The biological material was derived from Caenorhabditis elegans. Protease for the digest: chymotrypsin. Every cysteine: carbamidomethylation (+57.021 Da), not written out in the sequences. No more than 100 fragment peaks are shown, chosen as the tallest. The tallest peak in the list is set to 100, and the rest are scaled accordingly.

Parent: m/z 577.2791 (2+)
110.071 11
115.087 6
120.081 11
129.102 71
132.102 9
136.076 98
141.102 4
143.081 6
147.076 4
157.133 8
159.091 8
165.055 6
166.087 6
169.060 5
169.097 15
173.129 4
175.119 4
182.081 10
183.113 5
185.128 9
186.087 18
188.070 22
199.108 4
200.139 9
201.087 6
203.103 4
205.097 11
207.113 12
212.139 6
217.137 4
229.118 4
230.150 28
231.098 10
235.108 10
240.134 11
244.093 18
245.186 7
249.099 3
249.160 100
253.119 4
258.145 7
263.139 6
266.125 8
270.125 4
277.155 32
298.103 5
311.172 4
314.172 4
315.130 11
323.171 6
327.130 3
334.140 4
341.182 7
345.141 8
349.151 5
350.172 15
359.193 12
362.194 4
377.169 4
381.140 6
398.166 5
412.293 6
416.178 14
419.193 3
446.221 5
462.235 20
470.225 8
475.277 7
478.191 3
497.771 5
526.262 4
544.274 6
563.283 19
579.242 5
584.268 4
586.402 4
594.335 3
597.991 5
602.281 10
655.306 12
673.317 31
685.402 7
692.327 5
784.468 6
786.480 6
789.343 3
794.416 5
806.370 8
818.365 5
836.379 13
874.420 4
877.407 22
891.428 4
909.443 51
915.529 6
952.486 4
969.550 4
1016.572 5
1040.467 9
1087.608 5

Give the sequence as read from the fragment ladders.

From precursor m/z 577.2791 and charge 2+, the neutral mass comes to 1152.544 Da.

y series, C-terminal residue first, counted from water plus a proton (19.018):
y1 205.097: +186.079 = W
y2 334.140: +129.043 = E
y4 563.283: +229.143 = a gap that could be K + T
y6 806.370: +243.087 = a gap that could be D + Q, or E + N, or G + W
y7 877.407: +71.037 = A
y8 1040.467: +163.060 = Y
Taking the last y ion from MH+ leaves 113.08 = L/I

b series, N-terminal end first, starting from the mass of a proton (1.007):
b2 277.155: +276.148 = a gap that could be L/I + Y
b4 462.235: +185.080 = a gap that could be A + N, or G + Q
b6 692.327: +230.092 = a gap that could be E + T, or M + V
Step from the last b ion to MH+ less water: 443.21 = a gap (residues unknown)

Between the cleavages of b 462.235 and y 806.370, by the precursor mass: 114.05 = N
Between the cleavages of b 462.235 and y 563.283, by the precursor mass: 129.04 = E
Between the cleavages of b 692.327 and y 563.283, by the precursor mass: 101.05 = T
Between the cleavages of b 692.327 and y 334.140, by the precursor mass: 128.09 = K

The matched peptide reads IYANETKEW and has a calculated mass of 1152.545 Da. Note that the steps do not separate L from I.

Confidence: 99%
Peak identities: 136.076: immonium Y; 159.091: immonium W; 205.097: y1; 249.160: a2; 277.155: b2; 315.130: internal ANE; 327.130: internal NET-H2O; 334.140: y2; 341.182: internal ETK-H2O; 345.141: internal NET; 349.151: internal YAN; 359.193: internal ETK; 416.178: internal ANET; 462.235: b4; 478.191: internal YANE; 563.283: y4; 692.327: b6; 789.343: y6-NH3; 806.370: y6; 877.407: y7; 1040.467: y8